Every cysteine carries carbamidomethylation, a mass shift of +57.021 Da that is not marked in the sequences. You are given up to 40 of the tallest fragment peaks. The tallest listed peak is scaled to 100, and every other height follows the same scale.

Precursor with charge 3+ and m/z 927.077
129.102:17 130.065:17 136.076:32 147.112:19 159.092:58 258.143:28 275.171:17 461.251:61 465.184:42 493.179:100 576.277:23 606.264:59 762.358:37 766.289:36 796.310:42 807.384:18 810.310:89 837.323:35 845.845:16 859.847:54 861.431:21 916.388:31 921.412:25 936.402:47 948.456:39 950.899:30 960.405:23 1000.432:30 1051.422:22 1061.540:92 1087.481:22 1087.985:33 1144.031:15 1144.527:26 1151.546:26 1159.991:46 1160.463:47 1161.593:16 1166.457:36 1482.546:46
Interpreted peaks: 129.102 -> y1-H2O, 147.112 -> y1, 159.092 -> W immonium, 258.143 -> y2-NH3, 275.171 -> y2, 461.251 -> y3, 465.184 -> a6, 493.179 -> b6, 576.277 -> y4, 606.264 -> b7, 762.358 -> y5, 766.289 -> b8, 807.384 -> y13^2+, 810.310 -> b16^2+, 837.323 -> b9, 859.847 -> b17^2+, 861.431 -> y6, 916.388 -> b18^2+, 921.412 -> p-NH3^3+, 936.402 -> b10, 948.456 -> y7, 950.899 -> b19-H2O^2+, 1000.432 -> b20-H2O^2+, 1051.422 -> b11, 1061.540 -> y8, 1087.481 -> y18^2+, 1087.985 -> y18^2+ isotope, 1144.031 -> y19^2+, 1144.527 -> y19^2+ isotope, 1159.991 -> b22^2+, 1166.457 -> b12, 1482.546 -> b15
Top candidate: SN[Ammonia-loss]GGGHLCAVDDSNDHVLSVWDWQK
Reliability: favoured

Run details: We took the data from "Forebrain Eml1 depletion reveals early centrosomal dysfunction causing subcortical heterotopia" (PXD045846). The sample derives from Mus musculus. The sample: strain: Neuro2A; material: cells; genotype: BioID-EML1 wild type; treatment: biotin; dose: 0.05 mM; extract: streptavidin pull-down of biotinylated proteins. The enzyme used for digestion was trypsin. Acquisition: HCD on Q Exactive.